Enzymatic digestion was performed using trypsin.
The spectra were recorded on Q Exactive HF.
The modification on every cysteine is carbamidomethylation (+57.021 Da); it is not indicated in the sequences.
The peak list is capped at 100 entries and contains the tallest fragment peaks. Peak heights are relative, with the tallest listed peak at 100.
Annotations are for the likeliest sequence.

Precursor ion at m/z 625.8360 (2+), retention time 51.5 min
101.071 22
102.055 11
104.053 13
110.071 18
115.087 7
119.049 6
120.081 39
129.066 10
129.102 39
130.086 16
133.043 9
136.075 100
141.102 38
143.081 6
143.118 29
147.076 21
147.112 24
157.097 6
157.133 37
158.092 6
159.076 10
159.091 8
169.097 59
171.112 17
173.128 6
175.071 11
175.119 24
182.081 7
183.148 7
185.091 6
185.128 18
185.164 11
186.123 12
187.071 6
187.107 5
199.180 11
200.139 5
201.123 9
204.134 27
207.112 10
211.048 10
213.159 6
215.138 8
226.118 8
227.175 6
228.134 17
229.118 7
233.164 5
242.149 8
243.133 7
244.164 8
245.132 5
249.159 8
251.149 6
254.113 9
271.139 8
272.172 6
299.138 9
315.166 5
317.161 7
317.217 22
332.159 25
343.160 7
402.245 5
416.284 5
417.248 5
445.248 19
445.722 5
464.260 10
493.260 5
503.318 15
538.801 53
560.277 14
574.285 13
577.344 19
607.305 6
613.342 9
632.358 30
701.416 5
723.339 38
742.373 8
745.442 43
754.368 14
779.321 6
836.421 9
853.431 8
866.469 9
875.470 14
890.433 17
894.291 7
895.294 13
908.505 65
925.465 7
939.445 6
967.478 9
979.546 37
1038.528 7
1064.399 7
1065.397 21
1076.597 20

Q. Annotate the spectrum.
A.
- 147.11: y(1)
- 204.13: y(2)
- 317.22: y(3)
- 416.28: y(4)
- 503.32: y(5)
- 632.36: y(6)
- 745.44: y(7)
- 908.51: y(8)
- 979.55: y(9)
- 1076.60: y(10)
- 538.80: y(10)^2
- 175.07: b(2)
- 343.16: b(4)
- 129.10: y(1)-18
- 130.09: y(1)-17
- 186.12: y(2)-18
- 187.11: y(2)-17
- 254.11: b(3)-18
- 147.08: a(2)
- 315.17: a(4)
- 332.16: internal PAY
- 574.29: internal PAYIE
- 102.06: immonium E
- 136.08: immonium Y

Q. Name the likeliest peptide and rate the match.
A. SSPAYIESVLGK
Reliability: very strong

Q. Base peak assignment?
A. That's immonium Y at m/z 136.075, in other words the immonium ion of tyrosine.

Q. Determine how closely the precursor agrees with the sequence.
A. Theory gives m/z 625.8350; the error is then +1.6 ppm.

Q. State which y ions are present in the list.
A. y1, y2, y3, y4, y5, y6, y7, y8, y9 and y10.

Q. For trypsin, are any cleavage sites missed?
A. None.